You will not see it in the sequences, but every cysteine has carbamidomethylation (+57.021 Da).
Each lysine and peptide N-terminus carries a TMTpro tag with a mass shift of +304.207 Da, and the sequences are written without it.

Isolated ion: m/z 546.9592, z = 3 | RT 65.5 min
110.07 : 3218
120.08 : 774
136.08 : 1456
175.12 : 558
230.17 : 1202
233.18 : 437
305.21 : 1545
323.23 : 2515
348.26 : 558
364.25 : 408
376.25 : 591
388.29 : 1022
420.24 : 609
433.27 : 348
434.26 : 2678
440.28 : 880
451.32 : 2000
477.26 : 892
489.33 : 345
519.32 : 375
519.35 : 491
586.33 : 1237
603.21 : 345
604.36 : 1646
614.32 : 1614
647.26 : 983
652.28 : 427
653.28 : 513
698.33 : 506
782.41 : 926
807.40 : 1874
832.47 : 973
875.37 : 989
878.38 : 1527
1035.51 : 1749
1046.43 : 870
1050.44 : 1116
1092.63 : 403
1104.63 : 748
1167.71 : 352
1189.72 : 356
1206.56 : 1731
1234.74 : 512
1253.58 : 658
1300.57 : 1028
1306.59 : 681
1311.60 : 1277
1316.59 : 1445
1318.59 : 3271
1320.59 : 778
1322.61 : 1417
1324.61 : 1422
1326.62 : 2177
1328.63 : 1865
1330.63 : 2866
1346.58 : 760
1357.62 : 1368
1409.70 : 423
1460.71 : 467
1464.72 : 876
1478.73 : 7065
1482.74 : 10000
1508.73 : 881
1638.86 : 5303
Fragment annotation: no ion series assigned
Peptide call: unassigned

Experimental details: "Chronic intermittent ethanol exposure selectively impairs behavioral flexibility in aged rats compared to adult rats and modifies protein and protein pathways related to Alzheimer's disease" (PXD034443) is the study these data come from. Origin (species): Rattus norvegicus. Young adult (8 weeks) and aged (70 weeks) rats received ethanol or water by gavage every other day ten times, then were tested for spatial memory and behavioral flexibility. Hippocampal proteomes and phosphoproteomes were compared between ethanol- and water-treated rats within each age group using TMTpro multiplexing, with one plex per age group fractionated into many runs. Sample conditions: material: hippocampus; time: young adult (8 weeks old at start); tmt mix: ethanol gavage and water gavage rats; fraction: 1. The proteins underwent trypsin digestion. Tandem mass spectra were obtained on Q Exactive HF.